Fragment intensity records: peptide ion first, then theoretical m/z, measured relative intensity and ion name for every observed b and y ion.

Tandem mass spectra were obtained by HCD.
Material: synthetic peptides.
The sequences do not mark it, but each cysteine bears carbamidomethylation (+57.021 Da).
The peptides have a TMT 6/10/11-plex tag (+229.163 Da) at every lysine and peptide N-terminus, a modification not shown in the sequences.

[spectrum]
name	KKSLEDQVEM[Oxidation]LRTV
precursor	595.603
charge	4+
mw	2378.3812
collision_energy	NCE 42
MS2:
118.0863[3] <y1>,
219.1339[3] <y2>,
294.2177[4] <b1^2>,
315.5669[1] <b2^3>,
344.5775[5] <b3^3>,
375.2350[5] <y3>,
382.2722[4] <b4^3>,
425.2864[10] <b5^3>,
463.6287[100] <b6^3>,
472.8466[1] <b2^2>,
488.3191[9] <y4>,
506.3149[26] <b7^3>,
516.3627[3] <b3^2>,
539.3377[7] <b8^3>,
582.3519[7] <b9^3>,
587.4281[3] <b1>,
635.3545[4] <y5>,
637.4260[6] <b5^2>,
694.9395[34] <b6^2>,
721.0921[5] <b12^3>,
758.9688[17] <b7^2>,
764.3971[7] <y6>,
863.4655[2] <y7>,
873.0242[1] <b9^2>,
1003.0840[1] <b11^2>

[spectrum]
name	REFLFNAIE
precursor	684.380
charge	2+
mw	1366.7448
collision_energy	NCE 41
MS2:
148.0604[10] <y1>,
261.1445[7] <y2>,
386.2713[9] <b1>,
388.2368[15] <b4^2>,
461.7710[30] <b5^2>,
515.3139[4] <b2>,
518.7925[100] <b6^2>,
554.3110[15] <b7^2>,
662.3823[6] <b3>,
775.4664[19] <b4>,
922.5348[18] <b5>,
1036.5778[44] <b6>,
1107.6149[9] <b7>

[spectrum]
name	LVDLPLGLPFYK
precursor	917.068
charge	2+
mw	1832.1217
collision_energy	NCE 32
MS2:
343.2543[23] <b1>,
376.2757[16] <y1>,
442.3227[19] <b2>,
539.3391[12] <y2>,
557.3496[100] <b3>,
582.3549[2] <y8^2>,
670.4337[56] <b4>,
686.4075[2] <y3>,
767.4865[5] <b5>,
783.4603[82] <y4>,
880.5705[10] <b6>,
896.5443[8] <y5>,
937.5920[18] <b7>,
953.5658[17] <y6>,
1050.6760[30] <b8>,
1066.6498[5] <y7>,
1163.7026[57] <y8>,
1276.7866[26] <y9>,
1294.7972[3] <b10>,
1391.8136[10] <y10>,
1457.8606[3] <b11>,
1490.8820[7] <y11>

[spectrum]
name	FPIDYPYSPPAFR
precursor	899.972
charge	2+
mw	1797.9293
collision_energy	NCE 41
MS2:
175.1190[46] <y1>,
322.1874[8] <y2>,
377.2386[100] <b1>,
393.2245[3] <y3>,
474.2914[14] <b2>,
490.2773[10] <y4>,
587.3300[57] <y5>,
674.3621[17] <y6>,
702.4024[83] <b4>,
837.4254[11] <y7>,
865.4657[26] <b5>,
934.4781[46] <y8>,
962.5185[3] <b6>,
1097.5415[97] <y9>,
1125.5818[3] <b7>,
1212.5684[11] <y10>,
1325.6525[3] <y11>,
1422.7052[22] <y12>

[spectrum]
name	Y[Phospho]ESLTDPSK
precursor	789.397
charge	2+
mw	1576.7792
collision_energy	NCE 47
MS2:
376.2757[52] <y1>,
463.3078[24] <y2>,
473.1999[43] <b1>,
560.3605[100] <y3>,
602.2424[26] <b2>,
675.3875[3] <y4>,
689.2745[18] <b3>,
776.4351[2] <y5>,
802.3586[5] <b4>,
903.4062[2] <b5>,
1018.4332[11] <b6>

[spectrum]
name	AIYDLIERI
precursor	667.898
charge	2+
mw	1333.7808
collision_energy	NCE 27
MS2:
288.2030[23] <y2>,
301.2073[20] <b1>,
414.2914[16] <b2>,
417.2456[2] <y3>,
530.3297[5] <y4>,
577.3547[5] <b3>,
602.3504[38] <b8^2>,
643.4138[89] <y5>,
692.3817[100] <b4>,
758.4407[2] <y6>,
805.4657[13] <b5>,
918.5498[11] <b6>,
921.5040[10] <y7>,
1034.5880[8] <y8>,
1047.5924[11] <b7>

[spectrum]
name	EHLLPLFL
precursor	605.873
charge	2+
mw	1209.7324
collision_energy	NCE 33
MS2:
132.1019[1] <y1>,
279.1703[26] <y2>,
359.2128[4] <b1>,
361.7236[39] <b4^2>,
392.2544[1] <y3>,
410.2499[32] <b5^2>,
466.7920[22] <b6^2>,
489.3072[21] <y4>,
496.2717[23] <b2>,
540.3262[2] <b7^2>,
602.3912[1] <y5>,
609.3558[44] <b3>,
722.4398[100] <b4>,
819.4926[2] <b5>,
932.5767[14] <b6>,
1079.6451[1] <b7>

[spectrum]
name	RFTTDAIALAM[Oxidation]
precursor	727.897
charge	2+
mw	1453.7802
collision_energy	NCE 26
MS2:
166.0532[39] <y1>,
237.0903[55] <y2>,
350.1744[17] <y3>,
421.2115[11] <y4>,
425.7346[22] <b5^2>,
461.2532[5] <b6^2>,
517.7952[23] <b7^2>,
553.3138[90] <b8^2>,
605.3327[7] <y6>,
609.8558[100] <b9^2>,
645.3744[98] <b10^2>,
850.4620[31] <b5>,
921.4991[9] <b6>,
1034.5833[28] <b7>,
1105.6204[48] <b8>,
1218.7043[39] <b9>,
1289.7415[23] <b10>